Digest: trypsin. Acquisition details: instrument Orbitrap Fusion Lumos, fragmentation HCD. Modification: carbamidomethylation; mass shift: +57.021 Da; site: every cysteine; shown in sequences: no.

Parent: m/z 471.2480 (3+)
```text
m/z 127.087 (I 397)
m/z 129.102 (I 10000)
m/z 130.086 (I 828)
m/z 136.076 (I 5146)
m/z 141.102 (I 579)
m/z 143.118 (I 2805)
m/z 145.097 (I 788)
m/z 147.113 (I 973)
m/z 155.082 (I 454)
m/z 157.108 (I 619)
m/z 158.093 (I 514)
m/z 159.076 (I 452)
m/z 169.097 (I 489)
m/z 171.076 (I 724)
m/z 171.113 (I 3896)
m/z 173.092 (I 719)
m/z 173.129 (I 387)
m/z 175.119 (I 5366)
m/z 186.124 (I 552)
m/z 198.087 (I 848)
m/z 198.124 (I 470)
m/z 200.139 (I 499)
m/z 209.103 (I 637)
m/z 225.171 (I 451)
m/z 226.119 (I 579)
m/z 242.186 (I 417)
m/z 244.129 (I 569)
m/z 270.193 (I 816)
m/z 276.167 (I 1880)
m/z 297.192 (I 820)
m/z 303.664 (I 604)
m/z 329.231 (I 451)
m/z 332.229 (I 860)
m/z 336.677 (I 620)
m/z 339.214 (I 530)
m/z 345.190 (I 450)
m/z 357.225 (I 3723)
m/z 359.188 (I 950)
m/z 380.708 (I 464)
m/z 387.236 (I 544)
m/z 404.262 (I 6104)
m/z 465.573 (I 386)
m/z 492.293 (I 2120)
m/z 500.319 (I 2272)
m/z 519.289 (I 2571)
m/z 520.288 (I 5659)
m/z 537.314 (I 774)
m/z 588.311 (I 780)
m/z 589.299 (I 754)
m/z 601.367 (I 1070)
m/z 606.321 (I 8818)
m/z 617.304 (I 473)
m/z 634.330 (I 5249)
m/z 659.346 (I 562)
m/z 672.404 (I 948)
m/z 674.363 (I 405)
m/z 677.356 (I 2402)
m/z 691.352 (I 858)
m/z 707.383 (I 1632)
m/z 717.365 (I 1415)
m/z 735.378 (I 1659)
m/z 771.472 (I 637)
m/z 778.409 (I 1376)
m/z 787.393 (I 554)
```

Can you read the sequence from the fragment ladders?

For precursor m/z 471.2480 and charge 3+: neutral mass 1410.722 Da.

y ladder (C-terminus first), start = water + proton (19.018):
y1 175.119: +156.101 = R
y2 276.167: +101.048 = T
y3 404.262: +128.095 = K
y4 519.289: +115.027 = a mass that would fit D
y5 606.321: +87.032 = S
y6 677.356: +71.035 = A
y7 778.409: +101.053 = T
Going from the last y ion to the whole peptide (MH+): 633.32 = a gap (residues unknown)

Take a proton (1.007) as the start and read the b series from the N-terminus:
b2 270.193: +269.186 = a gap, perhaps L/I + R
b3 357.225: +87.032 = S
b4 520.288: +163.063 = Y
b5 634.330: +114.042 = N
b6 735.378: +101.048 = T

These steps get as far as <269.186>SYNTAS<115.027>KTR, leaving the gaps open.

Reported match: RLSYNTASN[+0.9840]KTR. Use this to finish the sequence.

269.186 Da is RL, whose residues add up to 269.185.
115.027 Da is N[+0.9840], whose residues add up to 115.027.
The peptide's calculated mass is 1410.722 Da.

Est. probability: 99%
Fragment assignments: 127.087: b2-NH3^2, 136.076: Y immonium, 145.097: internal-TA-CO, 155.082: internal-TA-H2O, 157.108: y1-H2O, 158.093: y1-NH3, 159.076: internal-AS, 173.092: internal-TA, 175.119: y1, 244.129: internal-N[+0.9840]K, 270.193: b2, 276.167: y2, 303.664: y5^2, 329.231: a3, 339.214: b3-H2O, 357.225: b3, 359.188: b6-H2O^2, 387.236: y3-NH3, 404.262: y3, 465.573: parent-NH3^3, 492.293: a4, 519.289: y4, 520.288: b4, 588.311: y5-H2O, 589.299: y5-NH3, 606.321: y5, 617.304: b5-NH3, 634.330: b5, 659.346: y6-H2O, 677.356: y6, 707.383: a6, 717.365: b6-H2O, 735.378: b6, 778.409: y7